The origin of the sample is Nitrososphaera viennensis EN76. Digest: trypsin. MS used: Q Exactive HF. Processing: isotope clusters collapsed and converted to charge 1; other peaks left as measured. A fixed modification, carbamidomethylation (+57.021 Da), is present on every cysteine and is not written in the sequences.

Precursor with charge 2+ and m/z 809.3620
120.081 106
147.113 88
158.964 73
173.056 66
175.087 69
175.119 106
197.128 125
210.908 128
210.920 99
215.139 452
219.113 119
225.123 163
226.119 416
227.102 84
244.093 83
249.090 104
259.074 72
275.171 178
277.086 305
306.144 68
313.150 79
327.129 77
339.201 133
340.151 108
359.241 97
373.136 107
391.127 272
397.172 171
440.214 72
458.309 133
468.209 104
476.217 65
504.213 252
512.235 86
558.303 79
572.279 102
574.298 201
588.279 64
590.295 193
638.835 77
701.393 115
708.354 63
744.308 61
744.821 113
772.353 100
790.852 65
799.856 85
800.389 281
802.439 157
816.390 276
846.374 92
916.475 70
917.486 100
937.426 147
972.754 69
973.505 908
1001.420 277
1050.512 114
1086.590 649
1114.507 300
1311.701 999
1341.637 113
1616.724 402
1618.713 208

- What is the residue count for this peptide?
  13 residues long.

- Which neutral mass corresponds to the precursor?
  Applying (m/z − 1.00728) × 2 yields 1616.709 Da.

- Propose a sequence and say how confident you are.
  M[+15.9949]ENLINDLM[+15.9949]DSYK
Estimated confidence: 0.99

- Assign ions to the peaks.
  147.113 → y1
249.090 → a2
259.074 → b2-H2O
277.086 → b2
327.129 → b3-CH4SO
391.127 → b3
440.214 → b4-CH4SO
476.217 → a4
504.213 → b4
512.235 → y4
708.354 → y6-CH4SO
772.353 → y6
846.374 → b7
937.426 → y8-CH4SO
1001.420 → y8
1050.512 → y9-CH4SO
1114.507 → y9
1341.637 → y11

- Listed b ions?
  b2, b3, b4 and b7.